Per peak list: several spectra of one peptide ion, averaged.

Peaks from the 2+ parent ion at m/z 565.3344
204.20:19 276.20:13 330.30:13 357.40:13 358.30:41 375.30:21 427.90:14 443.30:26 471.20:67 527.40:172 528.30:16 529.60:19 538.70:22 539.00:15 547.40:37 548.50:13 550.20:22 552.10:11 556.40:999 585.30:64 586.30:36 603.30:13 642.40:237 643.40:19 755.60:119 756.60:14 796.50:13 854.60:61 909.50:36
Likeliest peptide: QFVIDPLIGK
How sure: near certain
PTMs: none; Molecular formula: C54H88N12O14; Protein's organism: Schizosaccharomyces pombe; Stretches of unproven order: Q1-F2, P6-I8, G9-K10
Identified fragments:
* 204.20 = y2
* 276.20 = b2
* 358.30 = b3-NH3
* 375.30 = b3
* 471.20 = b4-NH3
* 527.40 = y5
* 528.30 = y5 M+1
* 556.40 = precursor-H2O(2+)
* 585.30 = b5-H2O
* 642.40 = y6
* 643.40 = y6 M+1
* 755.60 = y7
* 756.60 = y7 M+1
* 854.60 = y8
* 909.50 = b8-NH3

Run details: The sample was prepared from Schizosaccharomyces pombe. Fragmentation = CID. The fragment scans are low resolution (about ±0.5 m/z).